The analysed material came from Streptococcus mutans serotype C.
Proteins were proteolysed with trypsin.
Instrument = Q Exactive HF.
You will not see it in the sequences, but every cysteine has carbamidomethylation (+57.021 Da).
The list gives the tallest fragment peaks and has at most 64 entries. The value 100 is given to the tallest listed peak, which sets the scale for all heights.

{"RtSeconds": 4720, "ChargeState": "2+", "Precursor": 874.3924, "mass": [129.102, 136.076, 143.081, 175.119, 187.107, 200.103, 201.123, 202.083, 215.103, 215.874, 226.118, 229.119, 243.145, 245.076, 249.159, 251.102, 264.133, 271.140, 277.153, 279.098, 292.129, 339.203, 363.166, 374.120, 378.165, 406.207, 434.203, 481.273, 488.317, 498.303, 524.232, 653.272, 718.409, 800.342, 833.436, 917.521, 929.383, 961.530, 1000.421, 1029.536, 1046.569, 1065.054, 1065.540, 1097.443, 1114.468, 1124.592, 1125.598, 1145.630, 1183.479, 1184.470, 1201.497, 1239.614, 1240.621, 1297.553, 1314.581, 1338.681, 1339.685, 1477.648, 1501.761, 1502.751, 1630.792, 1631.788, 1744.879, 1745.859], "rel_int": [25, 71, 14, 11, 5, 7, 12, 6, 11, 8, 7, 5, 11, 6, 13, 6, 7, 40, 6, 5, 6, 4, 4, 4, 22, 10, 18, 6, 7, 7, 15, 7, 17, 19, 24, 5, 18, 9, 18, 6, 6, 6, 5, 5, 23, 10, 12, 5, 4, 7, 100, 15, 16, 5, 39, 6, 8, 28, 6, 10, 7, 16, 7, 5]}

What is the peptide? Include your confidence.
AAQYISNAEFESMMR (confidence 99%)

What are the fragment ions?
immonium Y: 136.076
b2: 143.081
y1: 175.119
internal AQ: 200.103
internal IS: 201.123
internal SN: 202.083
a3: 243.145
internal YI-CO: 249.159
internal QY-CO: 264.133
b3: 271.140
internal YI: 277.153
internal QY: 292.129
internal AQY: 363.166
a4: 406.207
b4: 434.203
y4: 524.232
y5: 653.272
y6: 800.342
y7: 929.383
y8: 1000.421
y9-NH3: 1097.443
y9: 1114.468
y10-H2O: 1183.479
y10-NH3: 1184.470
y10: 1201.497
y11-NH3: 1297.553
y11: 1314.581
y12: 1477.648
Probable second peptide in the scan: VDYIAANKIEYVDYKDTELLSR, 3+, precursor 873.46. Ions: b2 215.103, b3 378.165, y4 488.317, y6 718.409, y7 833.436, y8 961.530, y9 1124.592, y10 1239.614, y11 1338.681, y12 1501.761, y13 1630.792